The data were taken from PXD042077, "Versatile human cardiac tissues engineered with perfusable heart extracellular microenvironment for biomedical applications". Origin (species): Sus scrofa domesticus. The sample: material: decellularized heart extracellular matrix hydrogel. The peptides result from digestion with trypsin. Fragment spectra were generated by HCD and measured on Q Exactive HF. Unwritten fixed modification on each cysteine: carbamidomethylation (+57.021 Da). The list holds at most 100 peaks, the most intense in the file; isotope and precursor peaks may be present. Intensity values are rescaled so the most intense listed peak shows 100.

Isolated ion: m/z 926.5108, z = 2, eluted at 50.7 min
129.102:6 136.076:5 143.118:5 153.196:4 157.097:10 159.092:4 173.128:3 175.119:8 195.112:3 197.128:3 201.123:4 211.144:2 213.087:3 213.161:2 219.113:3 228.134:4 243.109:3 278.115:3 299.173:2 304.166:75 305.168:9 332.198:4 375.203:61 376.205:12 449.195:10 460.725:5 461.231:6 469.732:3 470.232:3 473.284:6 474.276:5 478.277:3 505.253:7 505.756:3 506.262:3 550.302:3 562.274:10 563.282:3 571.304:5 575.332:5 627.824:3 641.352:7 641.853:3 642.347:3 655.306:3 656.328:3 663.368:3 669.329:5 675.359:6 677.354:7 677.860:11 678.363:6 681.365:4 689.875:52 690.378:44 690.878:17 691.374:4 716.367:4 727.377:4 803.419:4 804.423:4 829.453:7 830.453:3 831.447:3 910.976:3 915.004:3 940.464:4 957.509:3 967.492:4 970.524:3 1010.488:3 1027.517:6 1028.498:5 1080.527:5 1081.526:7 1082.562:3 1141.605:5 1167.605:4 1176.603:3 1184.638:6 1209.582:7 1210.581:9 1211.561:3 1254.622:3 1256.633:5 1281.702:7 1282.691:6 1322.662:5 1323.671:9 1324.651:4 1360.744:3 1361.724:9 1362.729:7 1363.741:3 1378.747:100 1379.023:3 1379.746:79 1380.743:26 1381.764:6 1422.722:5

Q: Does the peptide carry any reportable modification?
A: Yes, this peptide has carbamylation on the N-terminus.

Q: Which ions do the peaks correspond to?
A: y1 +R 175.119, y4 +QGL 473.284, y6 +NE 716.367, y7 +L 829.453, y8 +Q 957.509, y10 +NL 1184.638, y11 +P 1281.702, y11^2 641.352, y12 +P 1378.747, y12^2 689.875, b1 +(+43.01)-L 157.097, b2 +F 304.166, b3 +A 375.203, b4 +V 474.276, y10-NH3 1167.605, y12-H2O 1360.744, y12-NH3^2 681.365, b12-H2O 1361.724, a1 129.102, internal PP 195.112, internal VP 197.128, internal FA 219.113, internal NL 228.134, internal QGL 299.173, internal PPNLQ 550.302, b2 M+1 305.168, b3 M+1 376.205, y11^2 M+1 641.853, y12^2 M+1 690.378, y12^2 M+2 690.878, y12^2 M+3 691.374, y7 M+1 830.453, b12-H2O M+1 1362.729, b12-H2O M+2 1363.741, y12 M+1 1379.746, y12 M+2 1380.743

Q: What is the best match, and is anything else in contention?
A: (+43.01)-LFAVPPNLQLNEQGLR
ID confidence: 0.90

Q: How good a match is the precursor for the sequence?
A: The theoretical value, m/z 926.5074, yields a relative error of +3.7 ppm.

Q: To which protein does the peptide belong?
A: Collagen alpha-2(VI) chain (A0A480W6C8), residues 195 to 210; number of other genes with the same peptide: 11.

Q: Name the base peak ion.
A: Identity of m/z 1378.747: y12 - the last 12 residues (PPNLQLNEQGLR), charge 1+.